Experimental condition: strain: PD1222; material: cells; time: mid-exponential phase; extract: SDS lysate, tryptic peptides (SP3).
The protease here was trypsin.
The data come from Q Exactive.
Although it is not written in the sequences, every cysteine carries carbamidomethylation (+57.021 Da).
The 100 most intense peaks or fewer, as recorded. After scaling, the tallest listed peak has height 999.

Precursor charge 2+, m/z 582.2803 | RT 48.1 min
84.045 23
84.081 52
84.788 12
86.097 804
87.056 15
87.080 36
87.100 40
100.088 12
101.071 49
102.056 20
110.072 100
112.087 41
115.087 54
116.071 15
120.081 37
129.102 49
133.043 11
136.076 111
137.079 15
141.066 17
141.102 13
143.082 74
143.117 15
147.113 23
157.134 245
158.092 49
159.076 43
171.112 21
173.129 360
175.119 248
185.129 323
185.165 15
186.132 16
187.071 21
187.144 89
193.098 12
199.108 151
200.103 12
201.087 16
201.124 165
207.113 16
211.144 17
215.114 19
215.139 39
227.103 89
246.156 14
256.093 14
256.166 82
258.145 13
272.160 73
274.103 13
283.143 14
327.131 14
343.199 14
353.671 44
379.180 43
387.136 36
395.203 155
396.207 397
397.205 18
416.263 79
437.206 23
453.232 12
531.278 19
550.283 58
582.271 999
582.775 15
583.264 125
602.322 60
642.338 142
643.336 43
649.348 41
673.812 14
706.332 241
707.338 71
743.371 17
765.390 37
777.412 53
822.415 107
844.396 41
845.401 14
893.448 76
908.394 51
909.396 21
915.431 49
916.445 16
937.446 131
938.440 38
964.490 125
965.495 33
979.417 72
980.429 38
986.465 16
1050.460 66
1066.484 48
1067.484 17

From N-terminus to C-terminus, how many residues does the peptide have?
Its length is 10 residues.

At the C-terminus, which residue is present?
R, that is, arginine.

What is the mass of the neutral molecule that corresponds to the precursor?
The value is 1162.546 Da, the product of (m/z − 1.00728) and 2.

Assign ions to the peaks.
175.119 (y1 +R) | 706.332 (y5) | 353.671 (y5^2+) | 908.394 (y7 +SD) | 1050.460 (y9 +AA) | 185.129 (b2 +IA) | 256.166 (b3 +A) | 343.199 (b4 +S) | 158.092 (y1-17) | 642.338 (y5-64) | 844.396 (y7-64) | 915.431 (y8-64) | 986.465 (y9-64) | 157.134 (a2) | 550.283 (precursor-64^2+) | 256.093 (int ASD-18) | 274.103 (int ASD) | 86.097 (L/I immonium) | 112.087 (R-17 immonium) | 87.100 (L/I immonium M+1) | 186.132 (b2 M+1) | 643.336 (y5-64 M+1) | 707.338 (y5 M+1) | 845.401 (y7-64 M+1) | 909.396 (y7 M+1)

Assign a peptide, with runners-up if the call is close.
IAASDPTM[+15.9949]WR
Match probability: 99%

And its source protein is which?
prephenate dehydrogenase (Pden_1408, A1B1W5), residues 228 to 237.

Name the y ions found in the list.
y1, y5, y7 and y9.